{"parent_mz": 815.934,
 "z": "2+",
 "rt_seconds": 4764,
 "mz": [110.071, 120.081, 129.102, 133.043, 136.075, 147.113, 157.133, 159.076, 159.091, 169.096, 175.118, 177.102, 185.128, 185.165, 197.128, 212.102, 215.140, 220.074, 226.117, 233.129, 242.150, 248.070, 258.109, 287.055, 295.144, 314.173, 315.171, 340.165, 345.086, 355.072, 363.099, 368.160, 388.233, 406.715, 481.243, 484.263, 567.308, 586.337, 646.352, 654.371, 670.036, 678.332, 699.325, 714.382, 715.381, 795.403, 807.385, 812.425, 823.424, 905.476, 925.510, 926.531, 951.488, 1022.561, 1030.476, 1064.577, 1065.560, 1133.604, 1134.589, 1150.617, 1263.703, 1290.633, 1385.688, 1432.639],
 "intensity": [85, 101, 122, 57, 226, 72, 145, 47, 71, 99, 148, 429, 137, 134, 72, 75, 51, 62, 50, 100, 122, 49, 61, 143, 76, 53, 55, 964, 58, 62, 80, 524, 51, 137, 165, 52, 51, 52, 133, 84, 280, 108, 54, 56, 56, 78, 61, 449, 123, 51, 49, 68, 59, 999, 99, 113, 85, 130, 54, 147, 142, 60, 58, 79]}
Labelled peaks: 1022.561 = y10, 340.165 = a2, 368.160 = b2, 812.425 = y8, 177.102 = a1, 136.075 = imm. Y, 481.243 = b3, 175.118 = y1, 1150.617 = y11, 1263.703 = y12, 406.715 = y8++, 1133.604 = y11-NH3, 242.150 = internal-LQ, 120.081 = imm. F, 795.403 = y8-NH3, 388.233 = y4, 226.117 = internal-QP, 925.510 = y9
Possible identities:
  (cam)-FYLQPLPPTEAAAR (fair, 65%)
Observed mass: 1629.853 Da

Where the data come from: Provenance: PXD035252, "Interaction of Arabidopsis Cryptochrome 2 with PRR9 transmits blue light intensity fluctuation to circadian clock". The sample material stems from Arabidopsis thaliana. Sample conditions: genotype: PRR9:PRR9-GFP transgenic; material: seedlings; treatment: blue light 40 µmol m-2 s-1; time: 5 h blue light from ZT0 (ZT5); medium: MS medium with 3% sucrose; extract: GFP-Trap immunoprecipitation of PRR9-GFP, on-bead trypsin digest. The protein sample was treated with trypsin for digestion. Fragmentation by HCD; spectra measured on Orbitrap Fusion Lumos.